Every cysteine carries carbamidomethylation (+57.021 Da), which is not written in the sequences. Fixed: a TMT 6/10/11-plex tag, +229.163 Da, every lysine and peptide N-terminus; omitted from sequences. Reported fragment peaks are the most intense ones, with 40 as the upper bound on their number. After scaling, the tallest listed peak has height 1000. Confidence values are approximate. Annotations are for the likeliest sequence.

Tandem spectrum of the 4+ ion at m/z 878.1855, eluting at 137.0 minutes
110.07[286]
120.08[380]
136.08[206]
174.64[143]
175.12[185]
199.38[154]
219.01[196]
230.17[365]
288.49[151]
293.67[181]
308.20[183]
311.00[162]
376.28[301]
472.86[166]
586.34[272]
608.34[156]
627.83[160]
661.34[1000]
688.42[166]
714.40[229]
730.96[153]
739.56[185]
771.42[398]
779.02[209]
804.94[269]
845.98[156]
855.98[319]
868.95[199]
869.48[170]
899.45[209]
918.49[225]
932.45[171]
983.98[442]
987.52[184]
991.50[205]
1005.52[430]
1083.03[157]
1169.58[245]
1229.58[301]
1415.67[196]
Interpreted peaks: 175.12 y1, 661.34 y5, 899.45 y7, 1229.58 y10, 1415.67 y11, 586.34 b4, 714.40 b5, 771.42 b6, 918.49 b7, 1005.52 b8, 991.50 b17(2+), 1169.58 b20(2+), 987.52 b8-H2O, 110.07 imm H, 120.08 imm F, 230.17 tag ion
Peptide call: GDLAQGFSPVIQGHTDELWGLCTHPFQNR - probable, 90%
Modifications: only the fixed ones | Chemical formula: C153[13C]4H234N43[15N]O46S | Calculated monoisotopic mass: 3508.7149 Da | Error: -0.6 ppm | Backbone bonds with an ion: 12 of 28 | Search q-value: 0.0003 | From protein: EMAP like 3 (EML3, A0ABI8AS47) | Protein positions: 582-610 | Observed mass: 3508.713 Da | Residues whose order the peaks leave open: G1-A4, P9-E17, L21-C22, T23-H24, P25-N28

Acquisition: Source organism: Felis catus. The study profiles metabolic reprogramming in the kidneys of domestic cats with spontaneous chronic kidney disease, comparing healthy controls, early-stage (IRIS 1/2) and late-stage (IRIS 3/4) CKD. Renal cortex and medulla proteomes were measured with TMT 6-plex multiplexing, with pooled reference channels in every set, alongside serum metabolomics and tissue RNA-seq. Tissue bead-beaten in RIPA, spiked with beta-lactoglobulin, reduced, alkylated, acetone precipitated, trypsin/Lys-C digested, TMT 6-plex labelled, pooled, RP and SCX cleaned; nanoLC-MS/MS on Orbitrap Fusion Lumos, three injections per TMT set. Conditions of this sample: material: kidney medulla. Digestion enzyme: trypsin. Data acquired on Orbitrap Fusion Lumos.